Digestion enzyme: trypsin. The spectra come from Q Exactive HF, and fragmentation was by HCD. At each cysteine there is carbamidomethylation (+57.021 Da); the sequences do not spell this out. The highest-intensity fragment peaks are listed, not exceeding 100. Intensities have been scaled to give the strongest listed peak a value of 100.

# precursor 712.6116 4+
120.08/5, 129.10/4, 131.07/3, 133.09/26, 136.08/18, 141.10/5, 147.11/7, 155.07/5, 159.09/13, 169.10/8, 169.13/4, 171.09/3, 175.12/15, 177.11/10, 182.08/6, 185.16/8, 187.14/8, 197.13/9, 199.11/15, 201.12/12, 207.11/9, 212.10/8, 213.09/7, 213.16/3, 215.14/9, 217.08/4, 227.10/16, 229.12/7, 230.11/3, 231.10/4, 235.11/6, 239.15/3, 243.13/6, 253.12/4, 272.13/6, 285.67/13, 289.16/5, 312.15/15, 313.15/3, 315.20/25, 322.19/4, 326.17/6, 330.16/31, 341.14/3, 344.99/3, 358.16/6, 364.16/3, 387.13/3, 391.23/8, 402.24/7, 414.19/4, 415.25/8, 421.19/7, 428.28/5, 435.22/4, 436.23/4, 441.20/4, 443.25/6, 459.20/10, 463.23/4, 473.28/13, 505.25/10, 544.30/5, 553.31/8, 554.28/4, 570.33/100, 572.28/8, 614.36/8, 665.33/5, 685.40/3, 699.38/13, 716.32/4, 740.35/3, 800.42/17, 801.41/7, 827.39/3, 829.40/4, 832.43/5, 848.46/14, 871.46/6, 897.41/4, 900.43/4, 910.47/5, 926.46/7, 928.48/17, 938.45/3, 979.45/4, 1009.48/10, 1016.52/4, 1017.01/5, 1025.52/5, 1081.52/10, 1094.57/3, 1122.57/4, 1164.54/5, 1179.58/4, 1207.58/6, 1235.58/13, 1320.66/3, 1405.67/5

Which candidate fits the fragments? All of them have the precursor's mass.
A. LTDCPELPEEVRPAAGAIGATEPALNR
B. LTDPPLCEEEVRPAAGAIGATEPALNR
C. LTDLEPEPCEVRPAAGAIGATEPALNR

Option C.

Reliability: 0.99
Peak assignments:
- 141.10: internal-PA-28
- 169.10: internal-PA
- 175.12: y1
- 187.14: a2
- 197.13: b2-18
- 199.11: internal-EP-28
- 201.12: internal-DL-28
- 212.10: internal-GAT-18
- 213.09: internal-TE-18
- 215.14: b2
- 217.08: internal-TD
- 227.10: internal-EP
- 229.12: internal-DL
- 230.11: internal-GAT
- 231.10: internal-TE
- 243.13: internal-LE
- 272.13: y2-17
- 285.67: y5^2+
- 289.16: y2
- 312.15: b3-18
- 330.16: b3
- 358.16: internal-DLE
- 387.13: internal-EPC
- 402.24: y3
- 415.25: a4
- 443.25: b4
- 459.20: internal-TDLE
- 473.28: y4
- 553.31: y5-17
- 554.28: b5-18
- 570.33: y5
- 699.38: y6
- 800.42: y7
- 871.46: y8
- 910.47: y9-18
- 928.48: y9
- 1016.52: y20-18^2+
- 1017.01: y20-17^2+
- 1025.52: y20^2+